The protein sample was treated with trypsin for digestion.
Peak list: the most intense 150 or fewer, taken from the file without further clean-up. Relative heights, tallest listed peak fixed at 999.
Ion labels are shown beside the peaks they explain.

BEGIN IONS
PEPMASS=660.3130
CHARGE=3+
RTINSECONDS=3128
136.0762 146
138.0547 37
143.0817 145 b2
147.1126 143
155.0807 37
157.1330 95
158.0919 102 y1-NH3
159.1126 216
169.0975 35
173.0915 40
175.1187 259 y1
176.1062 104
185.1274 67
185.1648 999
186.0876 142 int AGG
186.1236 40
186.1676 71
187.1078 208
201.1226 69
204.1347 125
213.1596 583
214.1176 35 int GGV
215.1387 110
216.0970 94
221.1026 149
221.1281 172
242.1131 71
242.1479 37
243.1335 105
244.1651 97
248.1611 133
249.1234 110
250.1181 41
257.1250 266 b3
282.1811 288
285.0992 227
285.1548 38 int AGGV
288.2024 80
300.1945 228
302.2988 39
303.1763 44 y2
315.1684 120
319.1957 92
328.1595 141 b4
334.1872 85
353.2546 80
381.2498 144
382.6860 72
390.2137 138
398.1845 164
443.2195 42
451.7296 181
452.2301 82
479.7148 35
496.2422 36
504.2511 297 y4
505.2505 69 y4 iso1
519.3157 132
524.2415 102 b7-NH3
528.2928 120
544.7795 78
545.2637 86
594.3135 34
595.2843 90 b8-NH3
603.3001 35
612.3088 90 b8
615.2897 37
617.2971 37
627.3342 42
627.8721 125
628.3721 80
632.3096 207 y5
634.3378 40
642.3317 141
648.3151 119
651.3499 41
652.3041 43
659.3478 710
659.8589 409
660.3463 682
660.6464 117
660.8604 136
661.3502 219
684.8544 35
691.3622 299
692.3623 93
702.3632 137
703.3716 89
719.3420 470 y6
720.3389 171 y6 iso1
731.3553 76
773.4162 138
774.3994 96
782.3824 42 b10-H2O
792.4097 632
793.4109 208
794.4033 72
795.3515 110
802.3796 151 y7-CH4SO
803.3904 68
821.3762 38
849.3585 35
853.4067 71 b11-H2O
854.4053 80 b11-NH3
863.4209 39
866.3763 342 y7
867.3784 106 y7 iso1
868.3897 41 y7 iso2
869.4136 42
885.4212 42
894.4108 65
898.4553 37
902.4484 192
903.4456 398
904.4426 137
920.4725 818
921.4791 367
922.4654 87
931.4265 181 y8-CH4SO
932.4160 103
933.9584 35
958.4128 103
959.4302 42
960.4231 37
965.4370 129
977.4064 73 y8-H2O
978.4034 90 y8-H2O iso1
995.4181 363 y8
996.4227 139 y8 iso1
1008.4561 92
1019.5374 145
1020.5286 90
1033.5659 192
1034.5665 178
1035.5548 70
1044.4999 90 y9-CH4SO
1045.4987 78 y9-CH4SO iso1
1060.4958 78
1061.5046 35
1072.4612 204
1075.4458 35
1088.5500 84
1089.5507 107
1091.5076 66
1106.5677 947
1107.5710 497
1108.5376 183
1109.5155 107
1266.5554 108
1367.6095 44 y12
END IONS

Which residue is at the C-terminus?
Residue: arginine (R).

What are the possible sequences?
AANAGGVATSALEM(ox)SQNSQR, confident

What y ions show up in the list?
y1, y2, y4, y5, y6, y7, y8 and y12.

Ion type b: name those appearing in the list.
b2, b3, b4 and b8.